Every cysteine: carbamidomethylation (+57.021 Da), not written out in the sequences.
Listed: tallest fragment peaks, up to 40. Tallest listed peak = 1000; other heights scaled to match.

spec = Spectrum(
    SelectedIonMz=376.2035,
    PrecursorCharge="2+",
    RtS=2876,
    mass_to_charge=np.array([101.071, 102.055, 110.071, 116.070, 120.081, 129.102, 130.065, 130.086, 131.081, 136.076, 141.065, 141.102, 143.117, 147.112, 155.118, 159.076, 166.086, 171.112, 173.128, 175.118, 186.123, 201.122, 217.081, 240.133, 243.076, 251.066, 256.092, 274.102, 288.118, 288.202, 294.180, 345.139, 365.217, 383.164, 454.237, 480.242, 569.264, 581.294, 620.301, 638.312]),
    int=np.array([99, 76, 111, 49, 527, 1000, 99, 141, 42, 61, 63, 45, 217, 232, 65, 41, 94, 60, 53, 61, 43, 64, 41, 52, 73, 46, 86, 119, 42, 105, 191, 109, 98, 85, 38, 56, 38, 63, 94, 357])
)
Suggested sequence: IGTDAFK
Confidence: 0.99
Precursor error: +1.7 ppm
Share of listed intensity explained: 73%
Bonds covered: 6 of 6
From protein: Lactate utilization protein B (lutB, O07021)
Precursor neutral mass: 750.392 Da
Residues whose order the peaks leave open: none
Assigned peaks: 120.081 F immonium, 129.102 y_1-H2O, 130.086 y_1-NH3, 131.081 int. GT-CO, 141.065 int. GT-H2O, 143.117 a_2, 147.112 y_1, 159.076 int. GT, 171.112 b_2, 217.081 int. TD, 256.092 int. GTD-H2O, 274.102 int. GTD, 288.118 int. TDA, 294.180 y_2, 345.139 int. GTDA, 365.217 y_3, 480.242 y_4, 581.294 y_5, 620.301 y_6-H2O, 638.312 y_6

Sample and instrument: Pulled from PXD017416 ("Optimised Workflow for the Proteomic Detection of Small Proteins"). Sample origin: Bacillus subtilis subsp. subtilis str. 168. The sample: strain: 168 trp+; material: cells (intracellular proteins); extract: Lys-C digest; method: Q Exactive, HCD. Precursors were fragmented using HCD.